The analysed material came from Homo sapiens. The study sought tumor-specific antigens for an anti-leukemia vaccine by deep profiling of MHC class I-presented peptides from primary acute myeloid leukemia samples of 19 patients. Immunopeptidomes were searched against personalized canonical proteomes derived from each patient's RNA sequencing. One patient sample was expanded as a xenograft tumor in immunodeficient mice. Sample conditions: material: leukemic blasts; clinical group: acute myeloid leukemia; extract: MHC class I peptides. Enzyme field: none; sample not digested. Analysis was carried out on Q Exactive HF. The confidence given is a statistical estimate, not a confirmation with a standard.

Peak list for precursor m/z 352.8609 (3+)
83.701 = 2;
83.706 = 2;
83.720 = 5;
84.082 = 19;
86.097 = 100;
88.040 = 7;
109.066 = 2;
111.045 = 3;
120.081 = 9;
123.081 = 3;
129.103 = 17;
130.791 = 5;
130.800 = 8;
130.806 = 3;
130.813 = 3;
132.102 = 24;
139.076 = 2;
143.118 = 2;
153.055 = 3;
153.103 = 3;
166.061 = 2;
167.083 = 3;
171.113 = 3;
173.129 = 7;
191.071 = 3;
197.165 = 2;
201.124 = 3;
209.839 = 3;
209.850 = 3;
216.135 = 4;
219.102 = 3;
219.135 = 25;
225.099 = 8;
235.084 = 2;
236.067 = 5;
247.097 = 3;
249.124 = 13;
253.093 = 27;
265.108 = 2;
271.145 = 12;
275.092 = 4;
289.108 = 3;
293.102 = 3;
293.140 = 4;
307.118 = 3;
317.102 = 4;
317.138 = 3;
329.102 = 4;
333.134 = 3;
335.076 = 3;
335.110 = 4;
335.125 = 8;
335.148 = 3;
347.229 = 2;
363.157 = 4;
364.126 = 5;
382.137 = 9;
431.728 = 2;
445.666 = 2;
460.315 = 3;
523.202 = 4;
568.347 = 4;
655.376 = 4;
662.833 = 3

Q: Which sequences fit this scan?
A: DHEKSKLSL - confident, 99%

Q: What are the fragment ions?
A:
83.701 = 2 none;
83.706 = 2 none;
83.720 = 5 none;
84.082 = 19 immonium K-NH3;
86.097 = 100 immonium L/I;
88.040 = 7 a1;
109.066 = 2 none;
111.045 = 3 none;
120.081 = 9 none;
123.081 = 3 none;
129.103 = 17 none;
130.791 = 5 none;
130.800 = 8 none;
130.806 = 3 none;
130.813 = 3 none;
132.102 = 24 y1;
139.076 = 2 none;
143.118 = 2 none;
153.055 = 3 none;
153.103 = 3 none;
166.061 = 2 none;
167.083 = 3 none;
171.113 = 3 none;
173.129 = 7 none;
191.071 = 3 none;
197.165 = 2 none;
201.124 = 3 y2-H2O;
209.839 = 3 none;
209.850 = 3 none;
216.135 = 4 internal-KS;
219.102 = 3 none;
219.135 = 25 y2;
225.099 = 8 a2;
235.084 = 2 b2-H2O;
236.067 = 5 none;
247.097 = 3 none;
249.124 = 13 none;
253.093 = 27 b2;
265.108 = 2 none;
271.145 = 12 none;
275.092 = 4 none;
289.108 = 3 none;
293.102 = 3 none;
293.140 = 4 none;
307.118 = 3 none;
317.102 = 4 none;
317.138 = 3 none;
329.102 = 4 none;
333.134 = 3 none;
335.076 = 3 none;
335.110 = 4 none;
335.125 = 8 none;
335.148 = 3 none;
347.229 = 2 none;
363.157 = 4 none;
364.126 = 5 b3-H2O;
382.137 = 9 b3;
431.728 = 2 none;
445.666 = 2 none;
460.315 = 3 y4;
523.202 = 4 none;
568.347 = 4 none;
655.376 = 4 none;
662.833 = 3 none

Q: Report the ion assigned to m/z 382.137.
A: The peak at m/z 382.137 is assigned to b3, which represents the first 3 residues (DHE), charge 1+.

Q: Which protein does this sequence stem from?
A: U3 small nucleolar ribonucleoprotein protein MPP10 (MPHOSPH10, O00566), residues 461 to 469.